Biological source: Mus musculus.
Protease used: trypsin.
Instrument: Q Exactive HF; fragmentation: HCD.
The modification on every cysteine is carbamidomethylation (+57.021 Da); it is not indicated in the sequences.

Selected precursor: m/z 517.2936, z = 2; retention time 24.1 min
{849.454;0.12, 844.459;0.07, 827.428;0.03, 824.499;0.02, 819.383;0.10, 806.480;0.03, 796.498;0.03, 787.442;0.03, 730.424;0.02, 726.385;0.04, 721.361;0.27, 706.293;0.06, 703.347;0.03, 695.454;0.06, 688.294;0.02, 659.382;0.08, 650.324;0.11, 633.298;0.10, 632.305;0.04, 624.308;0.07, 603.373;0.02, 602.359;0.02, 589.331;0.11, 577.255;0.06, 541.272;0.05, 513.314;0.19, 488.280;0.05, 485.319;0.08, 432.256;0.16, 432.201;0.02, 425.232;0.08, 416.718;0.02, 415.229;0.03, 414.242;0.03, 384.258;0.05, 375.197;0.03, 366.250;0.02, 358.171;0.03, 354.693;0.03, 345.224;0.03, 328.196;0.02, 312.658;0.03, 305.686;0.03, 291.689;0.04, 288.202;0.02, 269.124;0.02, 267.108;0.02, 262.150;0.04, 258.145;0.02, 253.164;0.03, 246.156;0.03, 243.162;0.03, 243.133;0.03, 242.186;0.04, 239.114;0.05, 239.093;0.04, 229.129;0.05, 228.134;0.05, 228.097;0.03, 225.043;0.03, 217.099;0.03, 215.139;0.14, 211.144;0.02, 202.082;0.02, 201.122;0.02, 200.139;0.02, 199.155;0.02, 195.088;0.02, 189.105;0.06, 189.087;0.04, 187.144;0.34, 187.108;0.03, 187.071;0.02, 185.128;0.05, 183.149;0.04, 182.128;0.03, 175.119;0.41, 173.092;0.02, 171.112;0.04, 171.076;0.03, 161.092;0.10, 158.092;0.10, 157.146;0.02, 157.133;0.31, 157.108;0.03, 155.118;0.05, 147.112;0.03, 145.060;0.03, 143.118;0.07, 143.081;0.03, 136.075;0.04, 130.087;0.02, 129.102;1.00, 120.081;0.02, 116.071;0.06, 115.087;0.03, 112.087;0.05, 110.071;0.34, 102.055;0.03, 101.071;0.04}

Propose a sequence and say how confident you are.
ALKAW(+31.99)SVAR
Estimated probability: 90%

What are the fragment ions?
175.119 [y1]; 157.133 [a2]; 721.361 [y6]; 432.256 [y4]; 849.454 [y7]; 650.324 [y5]; 158.092 [y1-17]; 633.298 [y5-17]; 425.232 [y7(2+)]; 229.129 [y2-17]; 185.128 [b2]; 112.087 [imm. R-17]; 384.258 [b4]; 246.156 [y2]; 345.224 [y3]; 414.242 [y4-18]; 415.229 [y4-17]; 703.347 [y6-18]; 157.108 [y1-18]; 416.718 [y7-17(2+)]; 258.145 [internal SVA]; 328.196 [y3-17]; 366.250 [b4-18]